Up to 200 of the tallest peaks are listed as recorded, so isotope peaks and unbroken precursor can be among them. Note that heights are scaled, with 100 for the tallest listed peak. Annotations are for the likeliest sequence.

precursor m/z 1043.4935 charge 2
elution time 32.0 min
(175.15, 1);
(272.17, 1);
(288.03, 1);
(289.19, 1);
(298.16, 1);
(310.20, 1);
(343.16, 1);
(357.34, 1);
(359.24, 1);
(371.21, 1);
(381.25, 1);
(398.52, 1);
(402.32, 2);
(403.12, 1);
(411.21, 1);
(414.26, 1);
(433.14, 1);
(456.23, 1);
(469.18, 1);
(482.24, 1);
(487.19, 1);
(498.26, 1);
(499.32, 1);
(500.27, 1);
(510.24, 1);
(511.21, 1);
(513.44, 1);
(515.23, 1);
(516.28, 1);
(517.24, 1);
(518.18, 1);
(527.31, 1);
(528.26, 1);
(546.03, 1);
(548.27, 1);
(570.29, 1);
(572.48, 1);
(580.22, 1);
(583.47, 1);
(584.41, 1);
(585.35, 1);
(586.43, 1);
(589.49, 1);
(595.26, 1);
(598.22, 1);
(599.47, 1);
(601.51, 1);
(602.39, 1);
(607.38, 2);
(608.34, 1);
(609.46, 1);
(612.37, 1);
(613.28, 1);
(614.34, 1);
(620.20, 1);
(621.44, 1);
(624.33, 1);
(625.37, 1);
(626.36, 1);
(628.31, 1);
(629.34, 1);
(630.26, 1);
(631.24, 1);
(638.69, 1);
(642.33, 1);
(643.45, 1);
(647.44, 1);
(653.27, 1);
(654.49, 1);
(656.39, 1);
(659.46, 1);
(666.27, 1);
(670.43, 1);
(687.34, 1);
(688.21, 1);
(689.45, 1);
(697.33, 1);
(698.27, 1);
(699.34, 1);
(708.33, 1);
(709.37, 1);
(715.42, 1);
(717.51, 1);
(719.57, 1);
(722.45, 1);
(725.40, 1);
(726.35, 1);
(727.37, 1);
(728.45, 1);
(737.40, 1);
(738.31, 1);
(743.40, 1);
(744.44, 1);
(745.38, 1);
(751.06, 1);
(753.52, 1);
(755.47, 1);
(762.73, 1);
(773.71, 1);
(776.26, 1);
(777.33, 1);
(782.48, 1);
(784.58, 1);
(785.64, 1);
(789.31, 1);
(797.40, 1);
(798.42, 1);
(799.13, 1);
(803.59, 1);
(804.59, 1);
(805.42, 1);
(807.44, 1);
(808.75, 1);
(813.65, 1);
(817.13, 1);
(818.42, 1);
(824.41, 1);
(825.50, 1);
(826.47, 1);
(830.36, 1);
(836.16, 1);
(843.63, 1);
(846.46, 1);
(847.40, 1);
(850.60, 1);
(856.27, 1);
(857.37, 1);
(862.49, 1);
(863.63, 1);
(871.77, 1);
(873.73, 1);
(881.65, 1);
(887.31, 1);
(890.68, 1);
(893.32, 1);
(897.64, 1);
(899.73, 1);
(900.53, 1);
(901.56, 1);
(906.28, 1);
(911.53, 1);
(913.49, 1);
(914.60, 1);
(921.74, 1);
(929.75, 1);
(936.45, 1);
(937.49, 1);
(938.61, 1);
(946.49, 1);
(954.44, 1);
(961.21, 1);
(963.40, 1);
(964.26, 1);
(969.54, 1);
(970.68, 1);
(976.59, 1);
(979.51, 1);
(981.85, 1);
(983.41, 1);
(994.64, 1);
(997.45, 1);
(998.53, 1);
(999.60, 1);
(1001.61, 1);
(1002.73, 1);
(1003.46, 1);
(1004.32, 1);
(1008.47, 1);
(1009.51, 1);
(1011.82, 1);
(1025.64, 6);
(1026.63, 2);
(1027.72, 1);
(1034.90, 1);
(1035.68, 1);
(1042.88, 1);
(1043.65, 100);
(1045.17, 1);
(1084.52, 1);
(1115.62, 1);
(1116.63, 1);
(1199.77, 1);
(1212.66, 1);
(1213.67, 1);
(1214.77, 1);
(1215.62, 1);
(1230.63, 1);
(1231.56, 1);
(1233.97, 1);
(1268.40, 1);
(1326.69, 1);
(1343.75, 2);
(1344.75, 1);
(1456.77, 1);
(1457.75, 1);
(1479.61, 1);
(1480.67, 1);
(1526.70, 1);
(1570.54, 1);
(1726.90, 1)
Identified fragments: y2 at 310.20, y3 at 381.25, b5-H2O at 498.26, y4 at 510.24, b5 at 516.28, y5 at 607.38, y5 isotope at 608.34, b6-H2O at 612.37, b6-NH3 at 613.28, b6 at 630.26, b6 isotope at 631.24, a7 at 715.42, b7-H2O at 725.40, b7-NH3 at 726.35, b7 at 743.40, y6 at 744.44, y6 isotope at 745.38, y7-NH3 at 826.47, y8 at 900.53, y8 isotope at 901.56, b9-NH3 at 954.44, y9 at 1001.61, y9 isotope at 1002.73, y10 at 1115.62, y10 isotope at 1116.63, y11-H2O at 1212.66, y11 at 1230.63, y11 isotope at 1231.56, y12-NH3 at 1326.69, y12 at 1343.75, y12 isotope at 1344.75, y13 at 1456.77, y13 isotope at 1457.75
Plausible peptides:
* IDDGDNILDNTGVHPEAYK, secure, 99%
Modifications: none
Calculated monoisotopic mass: 2084.9651 Da
Bond coverage: 12 of 18

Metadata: The sample: organism: enrichment culture (Acetobacterium wieringae and Comamonas sp.); material: cells; medium: H2/bicarbonate minimal medium; treatment: isoprene; time: 10 days. Proteins were cut into peptides with trypsin. Spectra were recorded on Orbitrap Fusion Lumos using HCD fragmentation. The fragment scans are low resolution (about ±0.5 m/z).